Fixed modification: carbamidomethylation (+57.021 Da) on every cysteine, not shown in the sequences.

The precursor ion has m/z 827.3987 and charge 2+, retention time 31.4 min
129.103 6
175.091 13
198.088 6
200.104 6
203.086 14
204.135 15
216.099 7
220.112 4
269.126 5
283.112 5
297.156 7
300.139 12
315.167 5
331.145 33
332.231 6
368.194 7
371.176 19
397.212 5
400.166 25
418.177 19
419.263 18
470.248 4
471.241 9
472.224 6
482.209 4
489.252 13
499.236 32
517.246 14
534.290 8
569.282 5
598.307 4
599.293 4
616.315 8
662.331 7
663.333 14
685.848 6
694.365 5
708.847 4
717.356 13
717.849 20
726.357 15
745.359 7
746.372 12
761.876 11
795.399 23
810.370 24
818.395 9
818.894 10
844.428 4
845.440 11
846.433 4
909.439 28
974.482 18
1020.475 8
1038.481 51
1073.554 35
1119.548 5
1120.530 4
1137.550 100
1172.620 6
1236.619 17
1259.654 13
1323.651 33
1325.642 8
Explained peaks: 204.135 -> y_2 +GK, 332.231 -> y_3 +K, 419.263 -> y_4 +S, 534.290 -> y_5 +D, 663.333 -> y_6 +E, 810.370 -> y_7 +M[Oxidation], 909.439 -> y_8 +V, 1038.481 -> y_9 +E, 1137.550 -> y_10 +V, 569.282 -> y_10^2+, 1236.619 -> y_11 +V, 1323.651 -> y_12 +S, 662.331 -> y_12^2+, 726.357 -> y_13^2+ +Q, 761.876 -> y_14^2+ +A, 203.086 -> b_2 +MA, 331.145 -> b_3 +Q, 418.177 -> b_4 +S, 517.246 -> b_5 +V, 616.315 -> b_6 +V, 745.359 -> b_7 +E, 844.428 -> b_8 +V, 129.103 -> y_1-18, 746.372 -> y_7-64, 845.440 -> y_8-64, 974.482 -> y_9-64, 1020.475 -> y_9-18, 1073.554 -> y_10-64, 1119.548 -> y_10-18, 1120.530 -> y_10-17, 1172.620 -> y_11-64, 1259.654 -> y_12-64, 717.356 -> y_13-18^2+, 717.849 -> y_13-17^2+, 400.166 -> b_4-18, 499.236 -> b_5-18, 598.307 -> b_6-18, 599.293 -> b_6-17, 175.091 -> a_2, 489.252 -> a_5, 795.399 -> prec-64^2+, 818.395 -> prec-18^2+, 198.088 -> internal QS-18, 200.104 -> internal AQ, 216.099 -> internal QS, 297.156 -> internal QSV-18, 315.167 -> internal QSV, 818.894 -> prec-18^2+ isotope
Top candidate: MAQSVVEVM[Oxidation]EDSKGK
How sure: 99%
Mods: oxidation on M9
Theoretical neutral mass: 1652.7750 Da
Mass error: +4.8 ppm
Species: Homo sapiens
Residues the ladder does not order: G14-K15

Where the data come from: Organism: Homo sapiens. Digestion of the proteins employed trypsin. Fragmentation method: HCD.